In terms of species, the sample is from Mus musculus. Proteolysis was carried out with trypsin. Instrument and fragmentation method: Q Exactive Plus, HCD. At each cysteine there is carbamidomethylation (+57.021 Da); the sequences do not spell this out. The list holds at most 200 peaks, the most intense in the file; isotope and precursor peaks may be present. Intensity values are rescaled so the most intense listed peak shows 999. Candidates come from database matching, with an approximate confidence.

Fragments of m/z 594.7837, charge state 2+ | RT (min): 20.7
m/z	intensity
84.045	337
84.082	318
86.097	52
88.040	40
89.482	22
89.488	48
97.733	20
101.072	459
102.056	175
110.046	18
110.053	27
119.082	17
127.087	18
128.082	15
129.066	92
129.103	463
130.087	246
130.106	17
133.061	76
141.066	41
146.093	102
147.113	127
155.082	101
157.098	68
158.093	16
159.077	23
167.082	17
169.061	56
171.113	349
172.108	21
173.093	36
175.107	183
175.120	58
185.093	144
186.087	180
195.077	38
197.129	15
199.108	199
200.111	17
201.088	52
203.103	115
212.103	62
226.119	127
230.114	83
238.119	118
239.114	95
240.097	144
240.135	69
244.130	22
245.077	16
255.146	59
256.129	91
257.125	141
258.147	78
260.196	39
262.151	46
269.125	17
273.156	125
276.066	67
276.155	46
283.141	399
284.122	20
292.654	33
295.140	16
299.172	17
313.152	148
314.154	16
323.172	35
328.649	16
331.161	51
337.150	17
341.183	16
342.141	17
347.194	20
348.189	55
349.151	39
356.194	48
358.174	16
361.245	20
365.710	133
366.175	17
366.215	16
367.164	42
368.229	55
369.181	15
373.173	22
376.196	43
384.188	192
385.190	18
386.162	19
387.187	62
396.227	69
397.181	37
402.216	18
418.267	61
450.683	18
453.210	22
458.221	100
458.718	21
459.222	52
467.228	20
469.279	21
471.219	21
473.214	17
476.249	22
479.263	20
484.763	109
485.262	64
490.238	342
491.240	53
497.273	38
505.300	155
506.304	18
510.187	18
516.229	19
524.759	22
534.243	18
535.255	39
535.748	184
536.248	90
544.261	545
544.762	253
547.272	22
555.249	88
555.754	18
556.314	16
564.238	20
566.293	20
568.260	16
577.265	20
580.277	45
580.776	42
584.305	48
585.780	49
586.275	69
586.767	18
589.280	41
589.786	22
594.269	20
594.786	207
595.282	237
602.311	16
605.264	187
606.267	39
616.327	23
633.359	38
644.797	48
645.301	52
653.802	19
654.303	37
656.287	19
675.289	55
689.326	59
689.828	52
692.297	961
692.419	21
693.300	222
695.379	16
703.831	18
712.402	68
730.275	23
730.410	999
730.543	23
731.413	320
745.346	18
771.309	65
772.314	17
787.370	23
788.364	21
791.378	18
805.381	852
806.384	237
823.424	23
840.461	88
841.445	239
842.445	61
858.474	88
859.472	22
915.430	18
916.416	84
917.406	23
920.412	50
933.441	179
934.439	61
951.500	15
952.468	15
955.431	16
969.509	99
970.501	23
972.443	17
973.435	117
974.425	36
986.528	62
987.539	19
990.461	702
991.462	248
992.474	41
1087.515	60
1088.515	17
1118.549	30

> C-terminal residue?
Arginine, written R.

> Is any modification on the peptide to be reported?
No modifications to list.

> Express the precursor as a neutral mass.
First m/z − 1.00728, then × 2: 1187.553 Da.

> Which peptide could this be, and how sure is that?
#1 TPGQLSDNNSR | very high

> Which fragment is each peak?
175.120 -> y1 | 262.151 -> y2 | 376.196 -> y3 | 490.238 -> y4 | 605.264 -> y5 | 692.297 -> y6 | 805.381 -> y7 | 933.441 -> y8 | 467.228 -> y8++ | 990.461 -> y9 | 1087.515 -> y10 | 544.261 -> y10++ | 199.108 -> b2 | 256.129 -> b3 | 384.188 -> b4 | 497.273 -> b5 | 584.305 -> b6 | 158.093 -> y1-NH3 | 473.214 -> y4-NH3 | 787.370 -> y7-H2O | 915.430 -> y8-H2O | 916.416 -> y8-NH3 | 458.221 -> y8-H2O++ | 972.443 -> y9-H2O | 973.435 -> y9-NH3 | 535.255 -> y10-H2O++ | 535.748 -> y10-NH3++ | 238.119 -> b3-H2O | 366.175 -> b4-H2O | 367.164 -> b4-NH3 | 479.263 -> b5-H2O | 566.293 -> b6-H2O | 171.113 -> a2 | 356.194 -> a4 | 469.279 -> a5 | 585.780 -> p-H2O++ | 586.275 -> p-NH3++ | 594.786 -> p++ | 127.087 -> int PG-CO | 155.082 -> int PG | 186.087 -> int GQ | 283.141 -> int PGQ | 299.172 -> int GQL | 396.227 -> int PGQL | 84.045 -> imm. Q-NH3 | 86.097 -> imm. L/I | 88.040 -> imm. D | 101.072 -> imm. Q | 200.111 -> b2 isotope | 385.190 -> b4 isotope | 458.718 -> y8-H2O++ isotope | 491.240 -> y4 isotope | 536.248 -> y10-NH3++ isotope | 544.762 -> y10++ isotope | 595.282 -> p++ isotope | 606.267 -> y5 isotope | 693.300 -> y6 isotope | 806.384 -> y7 isotope | 934.439 -> y8 isotope | 991.462 -> y9 isotope | 992.474 -> y9 2nd isotope | 1088.515 -> y10 isotope

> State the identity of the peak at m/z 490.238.
m/z 490.238 is identified as y4, representing the last 4 residues (NNSR), charge 1+.

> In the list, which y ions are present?
y1, y2, y3, y4, y5, y6, y7, y8, y9 and y10.

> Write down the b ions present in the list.
b2, b3, b4, b5 and b6.

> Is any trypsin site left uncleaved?
Missed sites: 0.